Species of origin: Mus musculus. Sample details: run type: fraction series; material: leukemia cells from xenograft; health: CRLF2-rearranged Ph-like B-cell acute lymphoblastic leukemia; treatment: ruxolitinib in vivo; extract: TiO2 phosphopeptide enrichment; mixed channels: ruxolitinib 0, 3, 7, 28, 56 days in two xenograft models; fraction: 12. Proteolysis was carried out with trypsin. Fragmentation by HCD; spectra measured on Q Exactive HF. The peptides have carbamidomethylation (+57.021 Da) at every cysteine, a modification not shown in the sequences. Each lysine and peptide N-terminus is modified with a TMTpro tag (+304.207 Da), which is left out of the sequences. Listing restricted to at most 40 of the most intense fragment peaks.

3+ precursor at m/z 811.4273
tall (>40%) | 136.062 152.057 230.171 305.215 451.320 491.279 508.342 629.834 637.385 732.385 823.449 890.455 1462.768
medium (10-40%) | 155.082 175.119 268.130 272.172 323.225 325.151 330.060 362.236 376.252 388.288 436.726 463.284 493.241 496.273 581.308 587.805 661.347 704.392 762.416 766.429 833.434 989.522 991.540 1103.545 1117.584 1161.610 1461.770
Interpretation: GEP[+15.9949]GATGVQGPP[+15.9949]GPAGEEGK
Assignment confidence: 75%
Alternatives: none of these (confidence 25%)
Precursor neutral mass: 2431.260 Da
Peak assignments: 451.320 [y1]; 508.342 [y2]; 637.385 [y3]; 766.429 [y4]; 823.449 [y5]; 991.540 [y7]; 496.273 [y7²⁺]; 1161.610 [y9]; 581.308 [y9²⁺]; 629.834 [y10²⁺]; 362.236 [b1]; 491.279 [b2]; 661.347 [b4]; 732.385 [b5]; 833.434 [b6]; 890.455 [b7]; 989.522 [b8]; 1117.584 [b9]; 463.284 [a2]; 704.392 [a5]; 155.082 [internal GP]; 268.130 [internal GPP[+15.9949]]; 325.151 [internal GPP[+15.9949]G]; 493.241 [internal PP[+15.9949]GPAG]; 305.215 [intact tag]